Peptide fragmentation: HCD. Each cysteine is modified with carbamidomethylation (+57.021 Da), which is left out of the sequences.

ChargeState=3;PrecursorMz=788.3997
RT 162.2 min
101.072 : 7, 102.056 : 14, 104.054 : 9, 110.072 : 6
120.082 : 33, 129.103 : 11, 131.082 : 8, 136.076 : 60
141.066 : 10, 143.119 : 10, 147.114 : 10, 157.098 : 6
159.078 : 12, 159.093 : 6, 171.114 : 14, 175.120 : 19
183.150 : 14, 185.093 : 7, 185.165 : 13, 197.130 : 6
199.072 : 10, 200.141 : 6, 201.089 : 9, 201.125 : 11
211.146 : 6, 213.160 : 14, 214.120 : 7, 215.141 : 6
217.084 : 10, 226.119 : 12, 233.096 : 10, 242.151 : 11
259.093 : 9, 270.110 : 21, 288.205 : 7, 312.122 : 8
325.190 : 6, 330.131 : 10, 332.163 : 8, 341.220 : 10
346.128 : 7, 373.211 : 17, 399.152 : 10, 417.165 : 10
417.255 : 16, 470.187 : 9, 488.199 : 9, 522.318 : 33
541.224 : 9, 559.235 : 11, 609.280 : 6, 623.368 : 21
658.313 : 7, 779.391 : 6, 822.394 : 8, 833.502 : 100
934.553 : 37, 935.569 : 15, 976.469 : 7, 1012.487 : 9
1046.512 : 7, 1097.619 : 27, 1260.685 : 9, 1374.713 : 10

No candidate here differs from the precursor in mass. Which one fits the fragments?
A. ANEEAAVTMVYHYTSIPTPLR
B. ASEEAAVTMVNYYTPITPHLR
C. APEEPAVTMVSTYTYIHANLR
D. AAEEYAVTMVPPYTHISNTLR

ASEEAAVTMVNYYTPITPHLR, labeled B. For the b and y ions, the match counts are 2 for A, 15 for B, 2 for C and 3 for D.

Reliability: 0.99
Fragment ions:
y_7: 833.502
imm(Y): 136.076
y_8: 934.553
y_4: 522.318
y_9: 1097.619
y_5: 623.368
b_3-H2O: 270.110
y_1: 175.120
y_7^2: 417.255
internal PI-CO: 183.150
internal AV: 171.114
imm(E): 102.056
b_2: 159.078
internal AAV: 242.151
b_6: 559.235
internal VT: 201.125
b_4-H2O: 399.152
b_4: 417.165
internal TM: 233.096
y_11: 1374.713
internal EEA: 330.131
internal SE-H2O: 199.072
internal SE: 217.084
b_2-H2O: 141.066
internal AV-CO: 143.119
internal EE: 259.093
b_5-H2O: 470.187
imm(M): 104.054
internal EA: 201.089
y_10: 1260.685
b_5: 488.199
b_6-H2O: 541.224
a_2: 131.082
internal EEA-H2O: 312.122
internal VN: 214.120
b_7: 658.313
internal SEE: 346.128
y_2: 288.205
internal IT-H2O: 197.130
internal PI: 211.146
internal IT: 215.141
imm(H): 110.072